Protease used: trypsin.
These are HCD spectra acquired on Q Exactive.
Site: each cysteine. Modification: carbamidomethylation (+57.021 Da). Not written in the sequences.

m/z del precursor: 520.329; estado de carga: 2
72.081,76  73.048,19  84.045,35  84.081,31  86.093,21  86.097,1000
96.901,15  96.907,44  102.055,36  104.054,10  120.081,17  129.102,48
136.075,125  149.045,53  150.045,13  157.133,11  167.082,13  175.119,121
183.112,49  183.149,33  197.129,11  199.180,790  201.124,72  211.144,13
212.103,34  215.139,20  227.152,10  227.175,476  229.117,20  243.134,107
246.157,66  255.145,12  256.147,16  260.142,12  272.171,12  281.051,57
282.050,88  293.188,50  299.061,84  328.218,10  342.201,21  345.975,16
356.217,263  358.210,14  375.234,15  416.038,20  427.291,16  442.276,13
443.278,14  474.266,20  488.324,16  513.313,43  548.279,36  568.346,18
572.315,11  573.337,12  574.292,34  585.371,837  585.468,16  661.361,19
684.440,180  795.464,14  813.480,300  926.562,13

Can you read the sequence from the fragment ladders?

The precursor ion at m/z 520.329 carries charge 2+, so its neutral mass is 1038.643 Da.

For the y series, read from the C-terminus and start from water plus a proton (19.018):
y1 175.119: +156.101 = R
y3 375.234: +200.115 = a gap consistent with L/I + S, or T + V
y4 488.324: +113.090 = L/I
y5 585.371: +97.047 = P
y6 684.440: +99.069 = V
y7 813.480: +129.040 = E
y8 926.562: +113.082 = L/I
MH+ - last y ion: 113.09 = L/I

Take a proton (1.007) as the start and read the b series from the N-terminus:
b2 227.175: +226.168 = maybe L/I + L/I
b3 356.217: +129.042 = E

These singly charged ions give only part of the sequence: LLEVPL[200.115]R. L = Leu or Ile.

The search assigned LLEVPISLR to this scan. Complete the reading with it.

200.115: SL, 200.116 by calculation
Its calculated mass is 1038.644 Da, and the precursor gives 1038.643.

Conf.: 99%
Ions assigned: 175.119 y(1), 375.234 y(3), 488.324 y(4), 585.371 y(5), 293.188 y(5)^2, 684.440 y(6), 813.480 y(7), 926.562 y(8), 227.175 b(2), 356.217 b(3), 358.210 y(3)-NH3, 568.346 y(5)-NH3, 795.464 y(7)-H2O, 199.180 a(2), 328.218 a(3), 183.112 int(IS-H2O), 183.149 int(PI-CO), 197.129 int(VP), 201.124 int(IS), 211.144 int(PI), 215.139 int(LE-CO), 229.117 int(EV), 243.134 int(LE), 342.201 int(LEV), 72.081 immonium V, 84.045 immonium E-H2O, 86.097 immonium L/I, 102.055 immonium E